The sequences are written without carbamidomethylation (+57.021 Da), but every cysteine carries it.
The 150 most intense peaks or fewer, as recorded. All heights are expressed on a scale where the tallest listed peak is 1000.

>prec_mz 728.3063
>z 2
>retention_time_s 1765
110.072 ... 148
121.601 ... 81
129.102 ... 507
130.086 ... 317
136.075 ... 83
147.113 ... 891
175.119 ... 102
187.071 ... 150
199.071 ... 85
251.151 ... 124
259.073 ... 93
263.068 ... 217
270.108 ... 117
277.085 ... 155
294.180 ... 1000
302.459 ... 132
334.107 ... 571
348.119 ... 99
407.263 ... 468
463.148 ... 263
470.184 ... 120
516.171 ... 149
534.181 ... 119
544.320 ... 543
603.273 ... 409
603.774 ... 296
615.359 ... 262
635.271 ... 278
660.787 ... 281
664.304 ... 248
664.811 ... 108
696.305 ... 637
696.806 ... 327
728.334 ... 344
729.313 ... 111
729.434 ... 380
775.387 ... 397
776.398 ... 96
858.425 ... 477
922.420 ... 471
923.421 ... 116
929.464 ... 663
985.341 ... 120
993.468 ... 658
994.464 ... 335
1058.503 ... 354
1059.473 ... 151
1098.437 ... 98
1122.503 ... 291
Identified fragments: 110.072: immonium H; 129.102: y1-H2O+; 130.086: y1-NH3+; 147.113: y1+; 187.071: b2+; 251.151: int(HL); 259.073: int(M[Oxidation]E-H2O); 263.068: int(DM[Oxidation]); 270.108: b3-CH4SO+; 277.085: int(M[Oxidation]E); 294.180: y2+; 334.107: b3+; 348.119: int(M[Oxidation]EA); 407.263: y3+; 463.148: b4+; 470.184: b5-CH4SO+; 516.171: b5-H2O+; 534.181: b5+; 544.320: y4+; 603.273: y10-CH4SO++; 603.774: y10-CH4SO++ isotope; 615.359: y5+; 635.271: y10++; 696.305: p-CH4SO++; 696.806: p-CH4SO++ isotope; 775.387: y6+; 858.425: y7-CH4SO+; 922.420: y7+; 923.421: y7+ isotope; 929.464: y8-CH4SO+; 985.341: b9-CH4SO+; 993.468: y8+; 994.464: y8+ isotope; 1058.503: y9-CH4SO+; 1098.437: b10-CH4SO+; 1122.503: y9+
Likeliest peptide: ADM[Oxidation]EAM[Oxidation]CAHLFK (0.99)
Modifications: oxidation on M3 and oxidation on M6 | Chemical formula: C60H94N16O20S3 | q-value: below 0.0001 | Neutral mass: 1454.598 Da

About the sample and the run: The specimen is from Nasonia vitripennis. Digested with trypsin. The instrument used was Q Exactive HF.